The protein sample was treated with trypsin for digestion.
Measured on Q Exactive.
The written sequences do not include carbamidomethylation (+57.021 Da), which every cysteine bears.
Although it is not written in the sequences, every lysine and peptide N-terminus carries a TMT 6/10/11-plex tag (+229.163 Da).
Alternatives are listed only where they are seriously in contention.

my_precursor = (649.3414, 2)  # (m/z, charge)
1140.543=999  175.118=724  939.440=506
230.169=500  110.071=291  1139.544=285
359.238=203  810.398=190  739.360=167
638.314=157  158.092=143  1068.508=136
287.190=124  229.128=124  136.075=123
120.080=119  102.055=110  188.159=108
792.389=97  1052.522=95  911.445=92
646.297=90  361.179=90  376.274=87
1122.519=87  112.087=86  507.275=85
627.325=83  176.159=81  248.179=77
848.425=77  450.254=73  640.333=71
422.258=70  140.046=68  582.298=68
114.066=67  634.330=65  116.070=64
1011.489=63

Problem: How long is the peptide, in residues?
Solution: Length: 10 residues.

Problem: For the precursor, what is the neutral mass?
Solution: The expression (m/z − 1.00728) × 2 evaluates to 1296.668 Da.

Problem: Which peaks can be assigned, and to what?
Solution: y1 +R 175.12; y3 +LA 359.24; y8 848.43; y9 +Y 1011.49; b1 +G 287.19; b2 +Y 450.25; b3 +G 507.28; b4 +M 638.31; b5 +T 739.36; b6 +A 810.40; b7 +E 939.44; b8 +L 1052.52; y1-17 158.09; y2-17 229.13; b6-18 792.39; a2 422.26; a7 911.45; prec-18^2 640.33; immonium E 102.06; immonium R-17 112.09; immonium Y 136.08; tag ion 230.17

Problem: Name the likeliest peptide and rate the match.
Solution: GYGMTAELAR - 99%

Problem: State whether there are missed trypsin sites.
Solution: None were missed.

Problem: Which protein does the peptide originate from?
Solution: Transgelin (NEMVEDRAFT_v1g161196, A7RPC0), residues 7 to 16.

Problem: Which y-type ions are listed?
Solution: y1, y3, y8 and y9.

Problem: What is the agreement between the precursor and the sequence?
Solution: Referenced to the computed m/z of 649.3422, the error is -1.3 ppm.